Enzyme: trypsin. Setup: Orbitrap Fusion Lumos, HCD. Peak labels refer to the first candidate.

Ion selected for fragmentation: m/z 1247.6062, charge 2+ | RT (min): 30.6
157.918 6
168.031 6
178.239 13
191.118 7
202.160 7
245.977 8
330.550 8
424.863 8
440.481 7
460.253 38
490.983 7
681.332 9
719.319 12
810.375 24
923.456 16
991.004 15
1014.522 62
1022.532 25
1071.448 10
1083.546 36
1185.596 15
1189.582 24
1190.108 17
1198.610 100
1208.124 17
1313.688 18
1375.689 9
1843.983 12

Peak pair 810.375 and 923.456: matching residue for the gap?
The separation is 113.081, consistent with leucine or isoleucine (L/I) at residue mass 113.084.

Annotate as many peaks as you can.
1198.61 prec-H3PO4^2, 1014.52 y10, 460.25 y4, 1083.55 y11-H3PO4, 1022.53 b10, 810.38 b8, 1313.69 b12, 923.46 b9, 1185.60 b11, 991.00 y19-H3PO4^2, 1843.98 y18-H3PO4, 681.33 b7

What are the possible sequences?
- AKTDHGAEIVYKS[+79.9663]PVVSGDTSPR 0.98

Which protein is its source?
Microtubule-associated protein tau (Mapt, P10637), residues 676 to 698.

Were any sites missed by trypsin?
2, on the C-terminal side of K2 and K12.